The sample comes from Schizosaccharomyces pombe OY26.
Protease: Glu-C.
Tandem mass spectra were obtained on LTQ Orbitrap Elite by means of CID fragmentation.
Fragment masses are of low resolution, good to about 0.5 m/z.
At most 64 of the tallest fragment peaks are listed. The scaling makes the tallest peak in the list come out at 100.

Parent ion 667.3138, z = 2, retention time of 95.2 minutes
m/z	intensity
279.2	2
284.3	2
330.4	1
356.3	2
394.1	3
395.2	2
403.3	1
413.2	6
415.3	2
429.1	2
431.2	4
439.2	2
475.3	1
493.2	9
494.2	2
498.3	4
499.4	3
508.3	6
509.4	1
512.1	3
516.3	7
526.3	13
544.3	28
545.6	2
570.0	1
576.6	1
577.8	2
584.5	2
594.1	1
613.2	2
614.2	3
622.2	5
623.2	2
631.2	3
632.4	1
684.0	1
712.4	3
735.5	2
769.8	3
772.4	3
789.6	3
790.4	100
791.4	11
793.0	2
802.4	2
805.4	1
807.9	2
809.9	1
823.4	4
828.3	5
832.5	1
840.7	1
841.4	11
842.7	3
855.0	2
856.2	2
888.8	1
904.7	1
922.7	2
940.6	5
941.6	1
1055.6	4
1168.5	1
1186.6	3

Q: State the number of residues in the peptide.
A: 12 residues in total.

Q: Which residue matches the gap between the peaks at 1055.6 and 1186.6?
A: A gap of 131.0 fits methionine (M), residue mass 131.0.

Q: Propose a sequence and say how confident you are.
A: IESTLPAEVDME, 0.99

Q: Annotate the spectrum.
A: [(394.1, "y3+"), (493.2, "y4+"), (622.2, "y5+"), (790.4, "y7+"), (431.2, "b4+"), (544.3, "b5+"), (712.4, "b7+"), (841.4, "b8+"), (940.6, "b9+"), (1055.6, "b10+"), (1186.6, "b11+"), (772.4, "y7-H2O+"), (413.2, "b4-H2O+"), (526.3, "b5-H2O+"), (823.4, "b8-H2O+"), (516.3, "a5+"), (494.2, "y4+ iso1"), (623.2, "y5+ iso1"), (791.4, "y7+ iso1"), (941.6, "b9+ iso1")]

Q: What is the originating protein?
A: Myosin regulatory light chain cdc4 (cdc4, Q09196), residues 47 to 58.

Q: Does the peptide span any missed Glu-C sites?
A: 2 skipped, after E2 and E8.

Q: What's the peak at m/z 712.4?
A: The peak at m/z 712.4 belongs to b7+, i.e. the first 7 residues (IESTLPA), charge 1+.